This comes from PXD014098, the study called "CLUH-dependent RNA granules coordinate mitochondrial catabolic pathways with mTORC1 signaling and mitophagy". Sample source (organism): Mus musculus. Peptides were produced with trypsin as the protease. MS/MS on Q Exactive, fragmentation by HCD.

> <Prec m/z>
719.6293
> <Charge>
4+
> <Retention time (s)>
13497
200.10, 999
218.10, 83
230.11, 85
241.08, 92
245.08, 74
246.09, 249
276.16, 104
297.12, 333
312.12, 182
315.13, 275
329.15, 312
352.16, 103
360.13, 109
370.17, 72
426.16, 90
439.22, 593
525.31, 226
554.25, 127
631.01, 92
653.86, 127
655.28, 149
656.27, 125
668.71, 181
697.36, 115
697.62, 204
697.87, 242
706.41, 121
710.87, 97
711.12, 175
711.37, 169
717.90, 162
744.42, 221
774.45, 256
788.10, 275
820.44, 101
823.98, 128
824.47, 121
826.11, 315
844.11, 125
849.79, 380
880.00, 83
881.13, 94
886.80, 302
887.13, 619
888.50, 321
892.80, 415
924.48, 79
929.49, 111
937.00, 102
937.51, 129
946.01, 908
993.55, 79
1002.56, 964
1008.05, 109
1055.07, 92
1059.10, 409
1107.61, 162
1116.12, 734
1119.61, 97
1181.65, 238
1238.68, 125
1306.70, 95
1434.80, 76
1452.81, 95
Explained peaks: 200.10 = b2, 218.10 = internal NM-CO, 245.08 = internal DE, 246.09 = internal NM, 276.16 = y2, 297.12 = internal EAN-H2O, 312.12 = b3-NH3, 315.13 = internal EAN, 329.15 = b3, 360.13 = internal NMN, 439.22 = y3, 525.31 = y8 2+, 554.25 = y4, 631.01 = y15 3+, 653.86 = y10 2+, 668.71 = y16 3+, 706.41 = y17 3+, 717.90 = y11 2+, 744.42 = y18 3+, 774.45 = y12 2+, 788.10 = y19 3+, 823.98 = y13 2+, 826.11 = y20 3+, 849.79 = y21 3+, 880.00 = y14-NH3 2+, 888.50 = y14 2+, 892.80 = y22 3+, 937.00 = y15-H2O 2+, 937.51 = y15-H2O 2+ 13C, 946.01 = y15 2+, 993.55 = y16-H2O 2+, 1002.56 = y16 2+, 1059.10 = y17 2+, 1107.61 = y18-NH3 2+, 1116.12 = y18 2+, 1181.65 = y19 2+, 1306.70 = y10, 1434.80 = y11
Top candidate: AQEANMNLLDEVLKQEIRLIDYEK
ID confidence: 0.99
Next best: none
Formula: C125H207N33O42S
Theoretical neutral mass: 2874.4797 Da
Explained intensity: 74%
Bond coverage: 17 of 23
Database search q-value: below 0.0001
Protein: Alpha-aminoadipic semialdehyde synthase, mitochondrial (Aass, Q99K67)
Position in protein: 115-138
Taxon: Mus musculus
Neutral mass: 2874.488 Da
Stretches of unproven order: A1-Q2, Q15-E16, I17-I20, E23-K24